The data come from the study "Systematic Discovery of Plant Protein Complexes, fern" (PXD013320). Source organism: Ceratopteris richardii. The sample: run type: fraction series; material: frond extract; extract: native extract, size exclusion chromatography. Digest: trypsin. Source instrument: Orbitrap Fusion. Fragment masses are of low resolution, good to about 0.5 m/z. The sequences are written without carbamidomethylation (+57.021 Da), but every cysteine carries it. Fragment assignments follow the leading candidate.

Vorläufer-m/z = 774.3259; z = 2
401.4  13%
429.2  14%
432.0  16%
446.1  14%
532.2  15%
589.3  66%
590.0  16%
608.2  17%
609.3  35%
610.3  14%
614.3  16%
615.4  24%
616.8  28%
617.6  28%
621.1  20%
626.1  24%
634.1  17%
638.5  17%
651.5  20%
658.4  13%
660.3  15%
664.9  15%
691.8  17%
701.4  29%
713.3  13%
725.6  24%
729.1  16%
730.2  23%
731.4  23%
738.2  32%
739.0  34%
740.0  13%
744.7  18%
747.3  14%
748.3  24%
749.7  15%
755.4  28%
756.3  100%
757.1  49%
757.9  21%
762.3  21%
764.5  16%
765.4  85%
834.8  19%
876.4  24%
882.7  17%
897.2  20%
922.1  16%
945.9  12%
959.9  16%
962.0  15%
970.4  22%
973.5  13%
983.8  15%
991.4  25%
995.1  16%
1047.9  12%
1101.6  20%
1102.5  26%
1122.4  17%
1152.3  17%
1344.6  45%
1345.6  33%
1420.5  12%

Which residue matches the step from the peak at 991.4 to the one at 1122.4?
Observed 131.0, residue mass 131.0, matched to methionine (M).

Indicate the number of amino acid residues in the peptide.
13 amino acid residues.

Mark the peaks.
429.2: y4-H2O
626.1: y10++
748.3: y6
765.4: p-H2O++
876.4: y7
991.4: y8
1101.6: b9
1122.4: y9
1344.6: b11
1345.6: b11 isotope

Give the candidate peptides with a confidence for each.
[-17.0265]-QADQMDKWDQDGK 99%

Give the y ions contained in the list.
y6, y7, y8, y9 and y10.

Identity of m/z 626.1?
It is y10++ at m/z 626.1: the last 10 residues (QMDKWDQDGK), charge 2+.

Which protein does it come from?
Uncharacterized protein (KP509_26G010800, A0A8T2RKP7), residues 224 to 236.

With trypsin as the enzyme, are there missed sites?
The sequence shows 1: after K7.